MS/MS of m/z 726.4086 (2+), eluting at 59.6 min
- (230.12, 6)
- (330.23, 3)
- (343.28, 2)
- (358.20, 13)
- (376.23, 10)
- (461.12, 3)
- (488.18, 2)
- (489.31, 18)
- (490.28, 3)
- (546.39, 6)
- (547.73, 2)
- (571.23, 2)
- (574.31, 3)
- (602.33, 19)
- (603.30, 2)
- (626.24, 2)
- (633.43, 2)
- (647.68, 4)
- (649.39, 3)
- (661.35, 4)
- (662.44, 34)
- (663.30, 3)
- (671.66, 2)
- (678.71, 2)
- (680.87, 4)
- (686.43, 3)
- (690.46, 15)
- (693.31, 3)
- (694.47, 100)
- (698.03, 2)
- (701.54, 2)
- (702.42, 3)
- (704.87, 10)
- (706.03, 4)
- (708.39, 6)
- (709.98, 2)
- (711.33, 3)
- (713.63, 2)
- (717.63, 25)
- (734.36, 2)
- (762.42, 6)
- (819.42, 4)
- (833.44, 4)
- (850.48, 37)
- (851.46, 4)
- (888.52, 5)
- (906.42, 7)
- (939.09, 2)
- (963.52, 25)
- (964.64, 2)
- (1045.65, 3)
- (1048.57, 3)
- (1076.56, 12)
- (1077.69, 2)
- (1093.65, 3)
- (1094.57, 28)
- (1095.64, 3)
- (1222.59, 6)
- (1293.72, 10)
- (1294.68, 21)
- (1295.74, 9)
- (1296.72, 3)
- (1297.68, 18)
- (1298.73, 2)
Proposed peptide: [TMT6plex]-QMIC[Carbamidomethyl]GSGLK[TMT6plex] (firm)
Mods: a TMT 6/10/11-plex tag on the N-terminus, carbamidomethylation on C4 and a TMT 6/10/11-plex tag on K9
Calculated monoisotopic mass: 1450.8042 Da
Matched intensity: 47%
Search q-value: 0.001
Protein match: Acetyl-CoA acetyltransferase, cytosolic (ACAT2, Q9BWD1)
Protein positions: 89-97
Ions assigned:
376.23 → y1
546.39 → y3
633.43 → y4
690.46 → y5
850.48 → y6
963.52 → y7
1094.57 → y8
358.20 → b1
602.33 → b3
762.42 → b4
819.42 → b5
906.42 → b6
1076.56 → b8
833.44 → y6-NH3
888.52 → b6-H2O
330.23 → a1
574.31 → a3
734.36 → a4
1048.57 → a8
489.31 → b2 or y2
717.63 → precursor-H2O²⁺
603.30 → b3 iso1
851.46 → y6 iso1
964.64 → y7 iso1
1077.69 → b8 iso1
1095.64 → y8 iso1

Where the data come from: Sample organism: Homo sapiens. Experimental condition: fraction: 18. The digesting enzyme was trypsin. Spectra were recorded on Orbitrap Fusion Lumos using CID fragmentation. MS2 resolution: low (0.5 m/z tolerance).